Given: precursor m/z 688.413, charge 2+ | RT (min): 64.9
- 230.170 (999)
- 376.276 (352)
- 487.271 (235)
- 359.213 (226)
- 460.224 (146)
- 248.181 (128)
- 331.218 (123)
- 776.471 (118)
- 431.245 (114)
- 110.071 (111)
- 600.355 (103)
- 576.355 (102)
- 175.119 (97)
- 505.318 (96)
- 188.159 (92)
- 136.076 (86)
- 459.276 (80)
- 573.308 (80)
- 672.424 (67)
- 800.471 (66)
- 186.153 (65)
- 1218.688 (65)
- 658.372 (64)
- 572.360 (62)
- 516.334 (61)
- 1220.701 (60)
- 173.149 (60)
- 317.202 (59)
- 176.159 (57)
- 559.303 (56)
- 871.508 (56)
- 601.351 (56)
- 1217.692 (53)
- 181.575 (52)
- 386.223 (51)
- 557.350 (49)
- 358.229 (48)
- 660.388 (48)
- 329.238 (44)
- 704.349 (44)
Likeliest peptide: [TMT6plex]-EQISLAEK[TMT6plex]
Estimated probability: 99%
Mods: a TMT 6/10/11-plex tag on the N-terminus and a TMT 6/10/11-plex tag on K8 | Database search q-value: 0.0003 | Measured neutral mass: 1374.811 Da | Residues whose order the peaks leave open: S4-L5
Peaks accounted for:
- 230.170 (999) = tag ion
- 376.276 (352) = y1
- 487.271 (235) = b2
- 359.213 (226) = b1
- 460.224 (146) = unassigned
- 248.181 (128) = unassigned
- 331.218 (123) = a1
- 776.471 (118) = y5
- 431.245 (114) = unassigned
- 110.071 (111) = unassigned
- 600.355 (103) = b3
- 576.355 (102) = y3
- 175.119 (97) = unassigned
- 505.318 (96) = y2
- 188.159 (92) = unassigned
- 136.076 (86) = unassigned
- 459.276 (80) = a2
- 573.308 (80) = unassigned
- 672.424 (67) = unassigned
- 800.471 (66) = b5
- 186.153 (65) = unassigned
- 1218.688 (65) = unassigned
- 658.372 (64) = unassigned
- 572.360 (62) = a3
- 516.334 (61) = unassigned
- 1220.701 (60) = unassigned
- 173.149 (60) = unassigned
- 317.202 (59) = unassigned
- 176.159 (57) = unassigned
- 559.303 (56) = unassigned
- 871.508 (56) = b6
- 601.351 (56) = unassigned
- 1217.692 (53) = unassigned
- 181.575 (52) = unassigned
- 386.223 (51) = unassigned
- 557.350 (49) = unassigned
- 358.229 (48) = unassigned
- 660.388 (48) = unassigned
- 329.238 (44) = unassigned
- 704.349 (44) = unassigned

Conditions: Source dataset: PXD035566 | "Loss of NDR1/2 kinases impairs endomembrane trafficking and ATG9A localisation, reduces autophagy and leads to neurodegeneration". The sample material stems from Mus musculus. Conditions of this sample: strain: C57BL/6J background; material: hippocampus; time: postnatal day 20; extract: total proteome (phospho-enrichment flow-through), high-pH reversed-phase fraction; tmt mix: 5 control and 5 Ndr1/2 double knockout hippocampi; fraction: high-pH fraction 4. Protease for the digest: trypsin. These are HCD spectra acquired on Orbitrap Eclipse.